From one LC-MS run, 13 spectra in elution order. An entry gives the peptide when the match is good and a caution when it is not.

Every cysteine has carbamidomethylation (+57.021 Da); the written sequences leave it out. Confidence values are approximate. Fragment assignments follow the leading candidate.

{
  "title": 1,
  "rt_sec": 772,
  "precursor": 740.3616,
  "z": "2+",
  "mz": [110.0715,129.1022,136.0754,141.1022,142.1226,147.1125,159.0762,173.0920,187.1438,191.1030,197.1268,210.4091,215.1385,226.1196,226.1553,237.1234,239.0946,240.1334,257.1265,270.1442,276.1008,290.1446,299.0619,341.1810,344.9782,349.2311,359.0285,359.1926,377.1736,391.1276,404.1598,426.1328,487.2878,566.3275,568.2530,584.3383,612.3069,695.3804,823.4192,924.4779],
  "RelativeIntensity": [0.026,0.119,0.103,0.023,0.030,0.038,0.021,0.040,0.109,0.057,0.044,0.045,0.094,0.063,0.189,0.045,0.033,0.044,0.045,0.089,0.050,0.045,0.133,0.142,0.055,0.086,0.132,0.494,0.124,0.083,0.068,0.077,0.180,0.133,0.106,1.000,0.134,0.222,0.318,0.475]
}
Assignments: 136.0754 immonium Y | 173.0920 y2-H2O | 187.1438 a2 | 191.1030 y2 | 197.1268 b2-H2O | 215.1385 b2 | 226.1196 int. QP | 226.1553 int. PK | 257.1265 int. QQ | 270.1442 int. PAT | 276.1008 int. M(+15.99)Q | 341.1810 y4-H2O | 359.1926 y4 | 391.1276 int. DM(+15.99)Q | 404.1598 int. M(+15.99)QQ | 426.1328 int. YDM(+15.99) | 487.2878 y5 | 566.3275 y6-H2O | 584.3383 y6 | 695.3804 y7-NH3
Peptide: ITYDM(+15.99)QQPKPATA [0.90]

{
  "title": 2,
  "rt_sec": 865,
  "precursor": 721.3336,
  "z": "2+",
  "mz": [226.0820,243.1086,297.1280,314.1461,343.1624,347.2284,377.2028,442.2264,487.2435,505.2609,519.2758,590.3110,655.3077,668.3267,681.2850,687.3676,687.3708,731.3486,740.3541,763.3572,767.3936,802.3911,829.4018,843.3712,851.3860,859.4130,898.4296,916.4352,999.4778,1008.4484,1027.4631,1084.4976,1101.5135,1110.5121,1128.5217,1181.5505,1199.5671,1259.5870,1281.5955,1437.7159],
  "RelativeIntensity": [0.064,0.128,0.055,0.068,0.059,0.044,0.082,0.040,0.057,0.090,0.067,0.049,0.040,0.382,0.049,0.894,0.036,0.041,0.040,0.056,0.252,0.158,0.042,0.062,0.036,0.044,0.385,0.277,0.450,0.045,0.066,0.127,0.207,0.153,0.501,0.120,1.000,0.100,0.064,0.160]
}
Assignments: 226.0820 b2-NH3 | 243.1086 b2 | 314.1461 b3 | 377.2028 y3 | 505.2609 y4 | 655.3077 y11-H2O^2 | 668.3267 y5 | 767.3936 y6 | 898.4296 y7 | 999.4778 y8 | 1110.5121 y9-H2O | 1128.5217 y9 | 1181.5505 y10-H2O | 1199.5671 y10
Peptide: NQAETMVYQTEK [0.99]

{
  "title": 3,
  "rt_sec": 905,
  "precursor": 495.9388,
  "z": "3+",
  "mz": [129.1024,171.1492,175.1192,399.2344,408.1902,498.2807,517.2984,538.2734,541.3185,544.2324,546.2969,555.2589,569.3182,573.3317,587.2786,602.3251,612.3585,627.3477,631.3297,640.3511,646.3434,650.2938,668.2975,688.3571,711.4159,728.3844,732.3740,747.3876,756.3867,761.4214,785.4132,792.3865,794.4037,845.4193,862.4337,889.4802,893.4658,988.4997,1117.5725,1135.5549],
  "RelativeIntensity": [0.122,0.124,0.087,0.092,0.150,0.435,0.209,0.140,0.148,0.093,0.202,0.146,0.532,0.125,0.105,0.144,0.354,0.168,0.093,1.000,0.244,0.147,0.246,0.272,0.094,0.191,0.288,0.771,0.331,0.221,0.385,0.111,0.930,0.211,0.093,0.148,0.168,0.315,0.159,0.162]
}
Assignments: 129.1024 y1-H2O | 498.2807 b6 | 517.2984 y5 | 541.3185 a7 | 569.3182 b7 | 612.3585 a8 | 640.3511 b8 | 646.3434 y6 | 747.3876 y7
Peptide: RAGAAAAAVTEAVAEK [0.90]

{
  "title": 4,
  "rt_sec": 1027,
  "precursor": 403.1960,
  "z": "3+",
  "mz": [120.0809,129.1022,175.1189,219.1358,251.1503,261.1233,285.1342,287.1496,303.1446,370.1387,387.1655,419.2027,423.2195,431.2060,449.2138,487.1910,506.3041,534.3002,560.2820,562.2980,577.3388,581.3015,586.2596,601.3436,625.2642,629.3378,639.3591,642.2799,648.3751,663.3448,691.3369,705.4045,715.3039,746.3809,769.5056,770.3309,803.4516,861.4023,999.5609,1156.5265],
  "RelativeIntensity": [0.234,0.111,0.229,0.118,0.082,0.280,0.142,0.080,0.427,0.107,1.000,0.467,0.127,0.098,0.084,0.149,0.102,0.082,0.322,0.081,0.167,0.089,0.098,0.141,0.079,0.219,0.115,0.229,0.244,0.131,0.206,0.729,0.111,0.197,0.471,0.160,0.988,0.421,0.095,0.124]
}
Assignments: 120.0809 immonium F | 129.1022 y1-H2O | 423.2195 y3 | 431.2060 y7^2 | 560.2820 y4 | 746.3809 y6 | 861.4023 y7
Peptide: AQFDSVHFEK [0.90]

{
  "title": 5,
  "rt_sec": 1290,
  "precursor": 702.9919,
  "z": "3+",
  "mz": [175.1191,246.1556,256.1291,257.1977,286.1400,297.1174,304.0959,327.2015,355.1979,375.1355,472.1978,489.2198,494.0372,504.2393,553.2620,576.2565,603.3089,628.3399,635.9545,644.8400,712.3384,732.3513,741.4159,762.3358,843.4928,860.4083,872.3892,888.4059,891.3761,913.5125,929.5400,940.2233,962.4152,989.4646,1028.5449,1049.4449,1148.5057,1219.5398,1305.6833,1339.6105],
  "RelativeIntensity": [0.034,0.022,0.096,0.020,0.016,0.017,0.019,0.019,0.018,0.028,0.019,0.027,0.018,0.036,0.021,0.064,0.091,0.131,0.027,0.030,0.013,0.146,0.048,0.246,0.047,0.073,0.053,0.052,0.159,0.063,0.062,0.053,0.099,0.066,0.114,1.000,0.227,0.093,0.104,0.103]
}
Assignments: 175.1191 y1 | 246.1556 y2 | 297.1174 b3-H2O | 504.2393 y4 | 603.3089 y5 | 732.3513 y6 | 860.4083 y7 | 872.3892 b9-H2O | 888.4059 y16-NH3^2
Peptide: EGQGGGFKELDEQEVEEAR [0.90]

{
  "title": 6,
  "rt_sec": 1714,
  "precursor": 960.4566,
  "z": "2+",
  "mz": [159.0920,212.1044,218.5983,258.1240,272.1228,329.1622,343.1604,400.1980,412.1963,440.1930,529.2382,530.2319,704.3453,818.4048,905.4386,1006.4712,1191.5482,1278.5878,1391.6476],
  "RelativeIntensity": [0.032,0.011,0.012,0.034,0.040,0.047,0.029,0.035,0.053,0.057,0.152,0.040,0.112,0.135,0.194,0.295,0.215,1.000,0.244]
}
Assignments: 159.0920 immonium W | 258.1240 int. AW | 272.1228 b3 | 329.1622 int. AAW | 400.1980 int. AAWA | 440.1930 b4-H2O | 529.2382 b5 | 704.3453 y6 | 818.4048 y8 | 905.4386 y9 | 1006.4712 y10 | 1191.5482 y12 | 1278.5878 y13
Peptide: EAAWAISNATSGGSNDQIK [0.90]

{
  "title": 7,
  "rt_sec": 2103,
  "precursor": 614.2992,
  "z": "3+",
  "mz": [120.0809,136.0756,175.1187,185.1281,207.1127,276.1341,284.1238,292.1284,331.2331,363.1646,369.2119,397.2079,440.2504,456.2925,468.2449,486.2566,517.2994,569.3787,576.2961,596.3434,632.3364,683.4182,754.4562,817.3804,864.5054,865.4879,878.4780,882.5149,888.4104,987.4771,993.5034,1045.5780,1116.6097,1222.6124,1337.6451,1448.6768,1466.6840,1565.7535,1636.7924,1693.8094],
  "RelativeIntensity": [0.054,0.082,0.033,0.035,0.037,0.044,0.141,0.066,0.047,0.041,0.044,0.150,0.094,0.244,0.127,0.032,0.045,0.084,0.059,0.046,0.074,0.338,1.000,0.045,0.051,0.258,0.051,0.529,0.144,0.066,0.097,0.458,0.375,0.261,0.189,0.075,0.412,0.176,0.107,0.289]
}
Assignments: 120.0809 immonium F | 175.1187 y1 | 276.1341 b3 | 576.2961 y10^2 | 817.3804 y7-NH3 | 888.4104 y8-NH3 | 987.4771 y9-NH3 | 1222.6124 y11 | 1337.6451 y12 | 1448.6768 y13-H2O | 1466.6840 y13 | 1565.7535 y14 | 1636.7924 y15 | 1693.8094 y16
Peptide: FGAVEDAFVATDRETGR [0.99]

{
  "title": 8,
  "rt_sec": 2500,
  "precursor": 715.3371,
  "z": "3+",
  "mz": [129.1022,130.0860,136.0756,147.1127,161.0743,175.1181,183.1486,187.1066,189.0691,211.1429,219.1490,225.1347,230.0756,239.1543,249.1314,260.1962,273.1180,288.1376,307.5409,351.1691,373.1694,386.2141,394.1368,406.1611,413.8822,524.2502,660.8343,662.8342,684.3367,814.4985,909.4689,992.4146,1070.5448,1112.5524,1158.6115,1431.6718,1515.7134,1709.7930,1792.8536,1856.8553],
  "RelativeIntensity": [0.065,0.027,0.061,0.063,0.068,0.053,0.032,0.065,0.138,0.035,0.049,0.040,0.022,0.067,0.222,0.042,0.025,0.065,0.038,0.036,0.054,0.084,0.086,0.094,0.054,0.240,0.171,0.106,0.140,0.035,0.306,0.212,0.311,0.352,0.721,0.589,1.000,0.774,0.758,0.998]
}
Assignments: 129.1022 y1-H2O | 130.0860 y1-NH3 | 136.0756 immonium Y | 147.1127 y1 | 161.0743 a2 | 189.0691 b2 | 260.1962 y2 | 288.1376 b3 | 406.1611 int. FEE | 660.8343 y11^2 | 684.3367 y5 | 1709.7930 y14 | 1792.8536 y15-CH4SO | 1856.8553 y15
Peptide: GMVFEEMQRPGTPM(+15.99)YNIK [0.90]

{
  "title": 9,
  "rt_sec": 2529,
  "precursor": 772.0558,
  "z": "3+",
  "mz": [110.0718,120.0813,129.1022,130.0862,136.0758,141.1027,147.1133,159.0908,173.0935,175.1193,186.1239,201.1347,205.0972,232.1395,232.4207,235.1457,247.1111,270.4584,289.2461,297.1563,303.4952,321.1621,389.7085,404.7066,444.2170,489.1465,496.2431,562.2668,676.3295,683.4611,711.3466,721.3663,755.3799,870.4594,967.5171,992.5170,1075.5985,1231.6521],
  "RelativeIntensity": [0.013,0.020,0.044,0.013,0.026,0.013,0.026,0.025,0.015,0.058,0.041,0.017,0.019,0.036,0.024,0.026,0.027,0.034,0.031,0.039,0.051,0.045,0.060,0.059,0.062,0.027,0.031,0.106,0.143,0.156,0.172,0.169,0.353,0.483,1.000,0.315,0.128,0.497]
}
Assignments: 120.0813 immonium F | 175.1193 y1 | 247.1111 b2 | 711.3466 b7 | 721.3663 y6 | 992.5170 y9
Peptide: VM(+15.99)PAPAQPVSEAQSAISFQPSR [0.60]

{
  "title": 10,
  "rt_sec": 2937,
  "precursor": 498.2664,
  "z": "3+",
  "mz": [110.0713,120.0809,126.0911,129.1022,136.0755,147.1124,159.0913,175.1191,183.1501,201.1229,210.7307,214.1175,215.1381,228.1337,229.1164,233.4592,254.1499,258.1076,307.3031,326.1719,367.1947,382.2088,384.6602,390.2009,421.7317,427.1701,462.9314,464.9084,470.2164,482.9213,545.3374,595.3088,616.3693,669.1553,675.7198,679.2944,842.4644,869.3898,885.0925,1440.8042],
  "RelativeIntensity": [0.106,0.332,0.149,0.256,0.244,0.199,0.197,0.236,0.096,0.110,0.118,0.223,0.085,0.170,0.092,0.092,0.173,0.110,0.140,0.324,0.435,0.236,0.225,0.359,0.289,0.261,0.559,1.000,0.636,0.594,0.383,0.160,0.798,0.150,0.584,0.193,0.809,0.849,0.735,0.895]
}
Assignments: 120.0809 immonium F | 129.1022 y1-H2O | 147.1124 y1 | 258.1076 int. AEG | 421.7317 y8^2 | 545.3374 y5 | 616.3693 y6 | 842.4644 y8
Peptide: STLTFTPEAEGLVK [0.90]

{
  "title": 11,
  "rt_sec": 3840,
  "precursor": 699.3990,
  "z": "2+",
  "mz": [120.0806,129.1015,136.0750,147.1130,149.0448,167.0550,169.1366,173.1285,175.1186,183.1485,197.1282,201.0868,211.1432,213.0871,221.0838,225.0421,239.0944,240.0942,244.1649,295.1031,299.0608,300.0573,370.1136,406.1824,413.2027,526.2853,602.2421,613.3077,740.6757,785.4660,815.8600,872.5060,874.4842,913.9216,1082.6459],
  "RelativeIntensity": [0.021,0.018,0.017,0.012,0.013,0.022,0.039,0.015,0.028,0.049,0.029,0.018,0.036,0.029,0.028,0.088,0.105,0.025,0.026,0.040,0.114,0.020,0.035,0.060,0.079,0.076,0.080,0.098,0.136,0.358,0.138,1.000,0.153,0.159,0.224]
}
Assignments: 129.1015 y1-H2O | 147.1130 y1 | 173.1285 a2 | 183.1485 int. PI-CO | 197.1282 int. PV | 211.1432 int. PI | 213.0871 int. DP | 413.2027 b4 | 526.2853 b5 | 613.3077 b6 | 785.4660 y7 | 872.5060 y8 | 1082.6459 y10
Peptide: LSDPISPVSEILK [0.90]

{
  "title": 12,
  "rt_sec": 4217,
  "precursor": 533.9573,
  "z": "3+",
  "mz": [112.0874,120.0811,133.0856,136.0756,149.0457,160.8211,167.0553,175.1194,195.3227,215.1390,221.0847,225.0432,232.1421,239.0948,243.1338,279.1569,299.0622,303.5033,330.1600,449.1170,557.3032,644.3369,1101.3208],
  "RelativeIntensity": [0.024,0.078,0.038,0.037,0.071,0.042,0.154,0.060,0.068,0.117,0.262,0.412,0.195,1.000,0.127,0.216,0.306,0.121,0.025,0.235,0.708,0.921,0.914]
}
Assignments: 112.0874 immonium R-NH3 | 175.1194 y1 | 215.1390 a2 | 232.1421 y2 | 243.1338 b2 | 279.1569 y5^2 | 557.3032 y5 | 644.3369 y6
Peptide: LELSELTAVSPLDGR [0.90]

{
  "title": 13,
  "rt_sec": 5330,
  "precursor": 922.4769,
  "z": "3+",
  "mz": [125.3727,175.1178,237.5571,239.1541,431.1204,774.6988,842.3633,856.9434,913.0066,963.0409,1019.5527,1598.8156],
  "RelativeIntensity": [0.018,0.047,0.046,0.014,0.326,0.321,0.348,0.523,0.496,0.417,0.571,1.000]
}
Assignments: 175.1178 y1 | 431.1204 b4 | 842.3633 b8 | 913.0066 y15^2 | 1598.8156 y13
Peptide: (-17.03)-QM(+15.99)GDLGQIVLLPELDIRNDDDIKR [0.60]

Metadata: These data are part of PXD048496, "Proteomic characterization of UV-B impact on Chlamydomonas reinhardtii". The sample was prepared from Chlamydomonas reinhardtii. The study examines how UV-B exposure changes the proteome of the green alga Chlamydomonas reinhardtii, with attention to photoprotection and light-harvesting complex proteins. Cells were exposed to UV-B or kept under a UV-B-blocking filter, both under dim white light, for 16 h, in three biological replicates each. Enzyme: trypsin. What were the spectra measured on? Q Exactive HF.